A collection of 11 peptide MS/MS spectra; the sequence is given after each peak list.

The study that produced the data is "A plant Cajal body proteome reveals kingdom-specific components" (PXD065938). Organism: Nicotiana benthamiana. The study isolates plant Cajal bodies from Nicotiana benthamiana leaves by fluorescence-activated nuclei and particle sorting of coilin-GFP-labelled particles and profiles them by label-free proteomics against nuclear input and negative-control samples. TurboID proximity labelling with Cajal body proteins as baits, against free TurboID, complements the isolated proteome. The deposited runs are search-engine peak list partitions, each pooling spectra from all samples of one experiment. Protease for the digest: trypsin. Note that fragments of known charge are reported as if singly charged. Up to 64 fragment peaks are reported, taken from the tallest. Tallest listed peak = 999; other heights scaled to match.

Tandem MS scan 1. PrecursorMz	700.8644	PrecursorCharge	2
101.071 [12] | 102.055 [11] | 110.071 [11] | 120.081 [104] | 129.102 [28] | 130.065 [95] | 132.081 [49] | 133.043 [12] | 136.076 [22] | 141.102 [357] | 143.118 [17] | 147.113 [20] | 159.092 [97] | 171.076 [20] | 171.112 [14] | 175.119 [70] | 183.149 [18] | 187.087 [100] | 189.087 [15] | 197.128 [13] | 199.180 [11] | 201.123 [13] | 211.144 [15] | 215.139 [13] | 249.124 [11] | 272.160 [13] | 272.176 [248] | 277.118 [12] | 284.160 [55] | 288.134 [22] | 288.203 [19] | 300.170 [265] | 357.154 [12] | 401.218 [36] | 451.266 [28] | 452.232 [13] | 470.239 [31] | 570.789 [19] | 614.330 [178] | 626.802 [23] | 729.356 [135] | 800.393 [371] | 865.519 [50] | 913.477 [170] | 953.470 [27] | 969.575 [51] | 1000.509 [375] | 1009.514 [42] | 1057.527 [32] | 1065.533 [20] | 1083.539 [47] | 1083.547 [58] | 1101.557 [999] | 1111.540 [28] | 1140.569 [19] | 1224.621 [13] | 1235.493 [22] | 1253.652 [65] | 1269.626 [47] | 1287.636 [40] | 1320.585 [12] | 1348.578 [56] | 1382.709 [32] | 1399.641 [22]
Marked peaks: y1 +R = 175.12; y2 +I = 288.20; y3 +Y = 451.27; y4 +Y = 614.33; y5 +D = 729.36; y6 +A = 800.39; y7 +L = 913.48; y8 +S = 1000.51; y9 +T = 1101.56; y10 +W = 1287.64; b2 +LW = 300.17; b3 +T = 401.22; y9-H2O = 1083.55; y10-H2O = 1269.63; b4-H2O = 470.24; a2 = 272.18; int. TS-H2O = 171.08; int. TS = 189.09; int. SL = 201.12; int. SLA = 272.16; int. WT = 288.13; Imm-Y = 136.08; Imm-W = 159.09
Interpretation: LWTSLADYYIR
Match confidence: 99%
Modified residues: none
Order not fixed by the main ion series: none

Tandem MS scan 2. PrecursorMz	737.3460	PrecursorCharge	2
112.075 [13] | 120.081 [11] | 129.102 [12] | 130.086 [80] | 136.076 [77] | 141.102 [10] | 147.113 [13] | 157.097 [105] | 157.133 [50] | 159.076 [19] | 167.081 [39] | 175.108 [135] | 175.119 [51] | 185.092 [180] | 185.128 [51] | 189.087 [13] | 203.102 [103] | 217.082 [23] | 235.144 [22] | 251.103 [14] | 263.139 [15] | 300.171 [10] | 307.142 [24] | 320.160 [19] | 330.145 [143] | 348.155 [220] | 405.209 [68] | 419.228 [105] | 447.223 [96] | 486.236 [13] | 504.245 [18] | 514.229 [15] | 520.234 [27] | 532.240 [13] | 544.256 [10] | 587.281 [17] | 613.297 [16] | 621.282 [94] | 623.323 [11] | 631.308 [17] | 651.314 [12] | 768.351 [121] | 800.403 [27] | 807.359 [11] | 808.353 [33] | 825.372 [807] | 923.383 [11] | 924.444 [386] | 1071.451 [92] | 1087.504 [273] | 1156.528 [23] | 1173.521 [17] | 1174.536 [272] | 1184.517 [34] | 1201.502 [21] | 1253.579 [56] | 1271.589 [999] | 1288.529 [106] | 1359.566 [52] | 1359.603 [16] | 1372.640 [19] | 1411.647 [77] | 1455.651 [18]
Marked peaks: y1 +R = 175.12; y3 +TE = 405.21; y4 +D = 520.23; y5 +T = 621.28; y6 +F = 768.35; y7 +G = 825.37; y8 +V = 924.44; y9 +Y = 1087.50; y9++ = 544.26; y10 +S = 1174.54; y11 +P = 1271.59; y12 +T = 1372.64; b2 +TT = 203.10; y7-H2O = 807.36; y7-NH3 = 808.35; y10-H2O = 1156.53; y11-H2O = 1253.58; b2-H2O = 185.09; b5-H2O = 532.24; b6-H2O = 631.31; a2 = 175.11; int. VG-CO = 129.10; int. VG = 157.10; int. TD-CO = 189.09; int. TD = 217.08; int. YV-CO = 235.14; int. SY = 251.10; int. YV = 263.14; int. YVG = 320.16; int. PSY-H2O = 330.15; int. PSY = 348.16; int. PSYV = 447.22; int. PSYVG = 504.25; int. PSYVGF = 651.31; Imm-F = 120.08; Imm-Y = 136.08
Interpretation: TTPSYVGFTDTER
Match confidence: 99%
Modified residues: none
Order not fixed by the main ion series: T11-E12

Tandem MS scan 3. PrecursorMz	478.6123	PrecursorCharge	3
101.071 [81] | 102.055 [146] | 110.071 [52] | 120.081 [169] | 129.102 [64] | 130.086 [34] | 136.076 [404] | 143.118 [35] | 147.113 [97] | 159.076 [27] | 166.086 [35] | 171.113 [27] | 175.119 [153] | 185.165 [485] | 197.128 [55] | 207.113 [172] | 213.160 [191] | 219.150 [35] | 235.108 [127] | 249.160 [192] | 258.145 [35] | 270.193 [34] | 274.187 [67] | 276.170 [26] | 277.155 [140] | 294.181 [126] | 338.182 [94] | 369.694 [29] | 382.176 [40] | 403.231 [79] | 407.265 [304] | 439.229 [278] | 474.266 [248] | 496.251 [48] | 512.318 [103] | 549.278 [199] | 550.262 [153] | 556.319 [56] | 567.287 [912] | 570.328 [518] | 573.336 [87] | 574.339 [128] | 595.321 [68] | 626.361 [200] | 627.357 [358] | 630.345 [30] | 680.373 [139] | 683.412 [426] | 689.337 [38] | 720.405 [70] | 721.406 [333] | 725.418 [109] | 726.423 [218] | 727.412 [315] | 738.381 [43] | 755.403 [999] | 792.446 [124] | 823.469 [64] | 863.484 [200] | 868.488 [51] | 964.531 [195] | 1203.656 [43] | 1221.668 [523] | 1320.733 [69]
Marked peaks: y1 +R = 175.12; y5 = 556.32; y6 +A = 627.36; y7 +V = 726.42; y8 +H = 863.48; y9 +T = 964.53; y12 +SAV = 1221.67; y13 +V = 1320.73; b2 +LV = 213.16; y12-H2O = 1203.66; a2 = 185.17; int. VSA = 258.15; int. VTH = 338.18; Imm-H = 110.07
Interpretation: LVSAVTHVAGLNPR
Match confidence: 99%
Modified residues: none
Order not fixed by the main ion series: S3-V5, G10-P13

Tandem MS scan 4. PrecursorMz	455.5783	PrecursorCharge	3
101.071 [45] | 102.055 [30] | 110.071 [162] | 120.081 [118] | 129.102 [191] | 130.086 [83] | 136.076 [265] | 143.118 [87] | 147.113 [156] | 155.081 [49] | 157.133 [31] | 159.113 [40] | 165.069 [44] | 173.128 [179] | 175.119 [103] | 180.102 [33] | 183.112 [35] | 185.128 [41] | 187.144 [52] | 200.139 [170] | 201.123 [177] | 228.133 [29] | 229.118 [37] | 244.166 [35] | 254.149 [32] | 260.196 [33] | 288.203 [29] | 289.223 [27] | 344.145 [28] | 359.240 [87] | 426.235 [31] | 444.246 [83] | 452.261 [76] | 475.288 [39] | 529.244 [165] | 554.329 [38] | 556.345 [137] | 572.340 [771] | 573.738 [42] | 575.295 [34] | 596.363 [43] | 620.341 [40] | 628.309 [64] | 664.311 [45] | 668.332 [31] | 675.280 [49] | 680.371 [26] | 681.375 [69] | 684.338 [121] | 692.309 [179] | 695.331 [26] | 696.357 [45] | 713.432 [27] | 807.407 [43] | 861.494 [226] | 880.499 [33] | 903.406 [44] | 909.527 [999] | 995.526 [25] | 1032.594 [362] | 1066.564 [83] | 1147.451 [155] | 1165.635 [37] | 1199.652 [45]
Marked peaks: y1 +K = 147.11; y2 +L = 260.20; y8 = 880.50; y9 +D = 995.53; y10 +A = 1066.56; y11 +V = 1165.64; y1-H2O = 129.10; y1-NH3 = 130.09; b9-H2O = 903.41; a1 = 101.07; Imm-H = 110.07
Interpretation: QAVADHANNLALK
Match confidence: 90%
Modified residues: none
Order not fixed by the main ion series: Q1-A2, H6-A11

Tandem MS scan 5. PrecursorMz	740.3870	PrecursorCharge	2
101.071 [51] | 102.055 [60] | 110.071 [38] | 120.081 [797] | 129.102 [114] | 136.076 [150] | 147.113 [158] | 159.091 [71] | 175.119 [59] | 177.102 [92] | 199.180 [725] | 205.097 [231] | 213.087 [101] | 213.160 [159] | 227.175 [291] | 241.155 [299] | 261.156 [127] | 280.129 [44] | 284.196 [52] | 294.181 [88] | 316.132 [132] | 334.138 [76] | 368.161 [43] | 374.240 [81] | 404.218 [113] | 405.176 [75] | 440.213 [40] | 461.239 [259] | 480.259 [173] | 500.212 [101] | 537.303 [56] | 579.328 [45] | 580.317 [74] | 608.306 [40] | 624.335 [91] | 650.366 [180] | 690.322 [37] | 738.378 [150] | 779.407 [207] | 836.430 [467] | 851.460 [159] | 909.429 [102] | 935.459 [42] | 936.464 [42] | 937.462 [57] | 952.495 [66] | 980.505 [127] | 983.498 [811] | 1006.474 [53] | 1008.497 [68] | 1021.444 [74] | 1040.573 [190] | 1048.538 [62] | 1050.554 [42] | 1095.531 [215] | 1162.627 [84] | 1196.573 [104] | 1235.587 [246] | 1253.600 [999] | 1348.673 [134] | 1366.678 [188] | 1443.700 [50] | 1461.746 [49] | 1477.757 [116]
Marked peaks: y1 +K = 147.11; y2 +N = 261.16; y3 +L = 374.24; y4 +Y = 537.30; y5 +S = 624.34; y6 +N = 738.38; y7 +L = 851.46; y8 +E = 980.51; y9 +D = 1095.53; y10 +T = 1196.57; y11 +G = 1253.60; y12 +L = 1366.68; b2 +IL = 227.18; b3 +G = 284.20; y1-H2O = 129.10; y11-H2O = 1235.59; y12-H2O = 1348.67; a2 = 199.18; Imm-E = 102.06; Imm-Y = 136.08
Interpretation: ILGTDELNSYLNK
Match confidence: 99%
Modified residues: none
Order not fixed by the main ion series: none

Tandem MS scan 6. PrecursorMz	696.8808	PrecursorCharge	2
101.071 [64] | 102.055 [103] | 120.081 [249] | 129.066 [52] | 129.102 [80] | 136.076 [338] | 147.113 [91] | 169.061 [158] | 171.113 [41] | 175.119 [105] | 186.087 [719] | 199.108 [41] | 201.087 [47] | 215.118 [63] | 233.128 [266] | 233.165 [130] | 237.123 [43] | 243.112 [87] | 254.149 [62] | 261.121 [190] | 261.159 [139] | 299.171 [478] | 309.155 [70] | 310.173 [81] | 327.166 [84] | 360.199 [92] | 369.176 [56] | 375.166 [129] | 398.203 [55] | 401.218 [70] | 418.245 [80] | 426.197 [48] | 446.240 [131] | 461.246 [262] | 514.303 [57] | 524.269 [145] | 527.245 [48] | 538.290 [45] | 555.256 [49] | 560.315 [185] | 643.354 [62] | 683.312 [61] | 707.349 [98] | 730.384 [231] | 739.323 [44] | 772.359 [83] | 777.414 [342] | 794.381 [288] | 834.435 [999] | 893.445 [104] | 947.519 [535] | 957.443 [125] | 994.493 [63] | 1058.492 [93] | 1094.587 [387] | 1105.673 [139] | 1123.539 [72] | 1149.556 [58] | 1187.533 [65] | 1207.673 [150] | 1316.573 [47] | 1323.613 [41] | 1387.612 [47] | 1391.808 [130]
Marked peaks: y1 +K = 147.11; y2 +Y = 310.17; y4 +DV = 524.27; y7 +PGV = 777.41; y8 +G = 834.44; y9 +I = 947.52; y10 +F = 1094.59; y11 +L = 1207.67; b2 +GQ = 186.09; b3 +L = 299.17; b4 +F = 446.24; y1-H2O = 129.10; b2-NH3 = 169.06; a4 = 418.25; int. IG = 171.11; int. LF-CO = 233.17; int. PGV = 254.15; int. LF = 261.16; int. PGVD = 369.18; Imm-Q = 101.07; Imm-F = 120.08; Imm-Y = 136.08
Interpretation: GQLFIGPGVDVYK
Match confidence: 99%
Modified residues: none
Order not fixed by the main ion series: G1-Q2, P7-V9, D10-V11

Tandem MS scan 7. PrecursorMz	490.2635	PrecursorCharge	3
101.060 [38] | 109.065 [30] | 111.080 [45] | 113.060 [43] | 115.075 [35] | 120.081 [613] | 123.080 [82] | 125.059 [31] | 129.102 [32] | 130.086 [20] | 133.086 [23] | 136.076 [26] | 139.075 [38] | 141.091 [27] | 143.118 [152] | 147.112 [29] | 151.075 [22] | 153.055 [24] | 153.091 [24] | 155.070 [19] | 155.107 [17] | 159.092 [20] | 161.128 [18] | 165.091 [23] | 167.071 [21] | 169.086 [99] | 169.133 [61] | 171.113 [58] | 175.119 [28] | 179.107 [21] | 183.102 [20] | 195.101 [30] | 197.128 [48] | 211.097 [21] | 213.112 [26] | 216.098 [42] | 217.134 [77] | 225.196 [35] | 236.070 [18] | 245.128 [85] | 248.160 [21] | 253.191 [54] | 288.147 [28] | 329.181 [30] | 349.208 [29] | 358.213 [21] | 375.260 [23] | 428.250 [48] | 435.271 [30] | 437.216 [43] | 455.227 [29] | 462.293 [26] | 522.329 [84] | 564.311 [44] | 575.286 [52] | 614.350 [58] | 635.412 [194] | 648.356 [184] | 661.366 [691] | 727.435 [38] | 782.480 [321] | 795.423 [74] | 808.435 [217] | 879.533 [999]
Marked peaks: y1 +K = 147.11; y2 +T = 248.16; y3 +T = 349.21; y4 +I = 462.29; y6 +GE = 648.36; y7 +F = 795.42; b2 +TN = 216.10; b3 +L = 329.18; b4 +V = 428.25; b5 +M(ox) = 575.29; y1-H2O = 129.10; y1-NH3 = 130.09; Imm-F = 120.08
Interpretation: TNLVM(ox)VFGEITTK
Match confidence: 99%
Modified residues: oxidation on M5
Order not fixed by the main ion series: T1-N2, G8-E9

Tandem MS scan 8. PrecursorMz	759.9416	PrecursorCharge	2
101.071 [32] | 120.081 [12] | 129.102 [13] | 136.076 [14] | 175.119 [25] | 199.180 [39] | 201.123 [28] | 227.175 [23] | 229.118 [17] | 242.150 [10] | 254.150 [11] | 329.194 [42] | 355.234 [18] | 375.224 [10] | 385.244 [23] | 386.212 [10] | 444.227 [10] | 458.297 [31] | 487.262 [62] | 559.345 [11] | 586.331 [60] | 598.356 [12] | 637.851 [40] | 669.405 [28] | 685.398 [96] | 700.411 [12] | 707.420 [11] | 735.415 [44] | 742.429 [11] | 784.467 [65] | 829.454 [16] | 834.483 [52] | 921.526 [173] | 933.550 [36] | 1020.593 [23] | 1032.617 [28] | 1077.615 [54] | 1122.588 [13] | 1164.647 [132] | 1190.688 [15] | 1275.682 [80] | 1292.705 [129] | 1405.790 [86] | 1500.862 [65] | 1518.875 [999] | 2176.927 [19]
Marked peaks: y1 +R = 175.12; y3 +PG = 329.19; y5 +GT = 487.26; y6 +V = 586.33; y7 +V = 685.40; y8 +V = 784.47; y9 +H = 921.53; y10 +V = 1020.59; y11 +G = 1077.62; y12 +S = 1164.65; y13 +Q = 1292.71; y14 +L = 1405.79; b2 +IL = 227.18; b3 +Q = 355.23; b6 +SGV = 598.36; b7 +H = 735.42; b8 +V = 834.48; b9 +V = 933.55; b10 +V = 1032.62; b12 +GT = 1190.69; y13-NH3 = 1275.68; y13-H2O++ = 637.85; a2 = 199.18; a7 = 707.42; prec = 1518.88; int. LQ = 242.15; Imm-Q = 101.07
Interpretation: ILQSGVHVVVGTPGR
Match confidence: 99%
Modified residues: none
Order not fixed by the main ion series: G11-T12, P13-G14

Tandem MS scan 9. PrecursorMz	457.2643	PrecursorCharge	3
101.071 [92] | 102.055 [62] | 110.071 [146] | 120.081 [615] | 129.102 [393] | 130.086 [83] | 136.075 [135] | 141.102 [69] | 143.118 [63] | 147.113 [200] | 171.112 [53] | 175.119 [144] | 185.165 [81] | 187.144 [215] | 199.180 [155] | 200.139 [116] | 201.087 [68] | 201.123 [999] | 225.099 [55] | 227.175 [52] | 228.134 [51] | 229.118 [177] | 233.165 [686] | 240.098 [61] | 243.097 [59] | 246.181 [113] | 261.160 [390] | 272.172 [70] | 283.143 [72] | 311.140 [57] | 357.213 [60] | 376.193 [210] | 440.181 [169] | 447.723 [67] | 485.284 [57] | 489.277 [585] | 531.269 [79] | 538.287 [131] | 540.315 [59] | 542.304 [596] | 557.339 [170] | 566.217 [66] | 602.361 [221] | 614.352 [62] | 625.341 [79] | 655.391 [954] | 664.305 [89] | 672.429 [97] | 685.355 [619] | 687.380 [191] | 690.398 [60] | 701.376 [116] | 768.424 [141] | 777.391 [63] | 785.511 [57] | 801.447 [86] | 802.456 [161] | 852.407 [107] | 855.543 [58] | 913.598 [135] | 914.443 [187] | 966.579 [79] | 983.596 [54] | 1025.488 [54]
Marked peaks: y1 +R = 175.12; y3 +NS = 376.19; y4 +I = 489.28; y5 +L = 602.36; b2 +DI = 229.12; b3 +K = 357.21; b7 = 768.42; a2 = 201.12
Interpretation: DIKPSNLLINSR
Match confidence: 99%
Modified residues: none
Order not fixed by the main ion series: D1-I2, P4-L7, N10-S11

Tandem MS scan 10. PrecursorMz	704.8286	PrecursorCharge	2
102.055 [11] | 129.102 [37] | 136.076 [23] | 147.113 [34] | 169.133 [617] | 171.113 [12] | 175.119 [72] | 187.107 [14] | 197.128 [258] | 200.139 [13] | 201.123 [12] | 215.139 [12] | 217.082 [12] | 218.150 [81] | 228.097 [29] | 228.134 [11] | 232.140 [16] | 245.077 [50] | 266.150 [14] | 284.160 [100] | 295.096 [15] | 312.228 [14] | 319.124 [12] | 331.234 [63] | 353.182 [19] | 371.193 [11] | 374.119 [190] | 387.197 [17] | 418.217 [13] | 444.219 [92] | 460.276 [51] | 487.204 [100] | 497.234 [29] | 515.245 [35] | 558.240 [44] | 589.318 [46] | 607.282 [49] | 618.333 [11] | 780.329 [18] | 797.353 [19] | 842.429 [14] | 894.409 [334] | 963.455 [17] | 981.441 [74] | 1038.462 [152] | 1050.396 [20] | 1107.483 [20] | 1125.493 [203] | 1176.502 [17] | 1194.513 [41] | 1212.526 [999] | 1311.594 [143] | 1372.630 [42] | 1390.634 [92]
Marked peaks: y1 +R = 175.12; y3 +PD = 387.20; y4 +G = 444.22; y5 +Y = 607.28; b2 +TV = 201.12; Imm-Y = 136.08
Interpretation: TVSSGSPWYGPDR
Match confidence: 90%
Modified residues: none
Order not fixed by the main ion series: T1-V2, S3-W8, P11-D12

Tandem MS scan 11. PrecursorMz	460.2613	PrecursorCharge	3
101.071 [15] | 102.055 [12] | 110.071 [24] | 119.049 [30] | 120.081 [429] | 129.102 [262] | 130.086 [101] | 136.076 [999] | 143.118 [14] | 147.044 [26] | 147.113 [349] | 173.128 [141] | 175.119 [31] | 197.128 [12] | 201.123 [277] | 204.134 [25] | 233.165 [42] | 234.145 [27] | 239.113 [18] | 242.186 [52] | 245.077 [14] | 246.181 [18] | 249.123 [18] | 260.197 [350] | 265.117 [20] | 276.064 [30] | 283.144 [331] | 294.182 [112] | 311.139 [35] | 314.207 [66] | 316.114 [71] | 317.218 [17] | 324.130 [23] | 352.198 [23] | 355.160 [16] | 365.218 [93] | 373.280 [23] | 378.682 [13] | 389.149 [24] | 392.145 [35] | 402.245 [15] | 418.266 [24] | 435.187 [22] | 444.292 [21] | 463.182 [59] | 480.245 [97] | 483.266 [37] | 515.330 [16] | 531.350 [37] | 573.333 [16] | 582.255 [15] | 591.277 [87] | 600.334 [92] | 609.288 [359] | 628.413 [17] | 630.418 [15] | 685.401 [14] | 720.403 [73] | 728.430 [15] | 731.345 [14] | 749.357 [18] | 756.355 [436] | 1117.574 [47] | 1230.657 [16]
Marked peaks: y1 +K = 147.11; y2 +G = 204.13; y3 +I = 317.22; y4 +T = 418.27; y5 +I = 531.35; y6 +V = 630.42; b2 +HT = 239.11; b3 +L = 352.20; b7 = 749.36; y1-H2O = 129.10; y1-NH3 = 130.09; y4-NH3++ = 201.12; b7-H2O = 731.35; Imm-Q = 101.07; Imm-H = 110.07
Interpretation: HTLPDGQVITIGK
Match confidence: 99%
Modified residues: none
Order not fixed by the main ion series: H1-T2, P4-Q7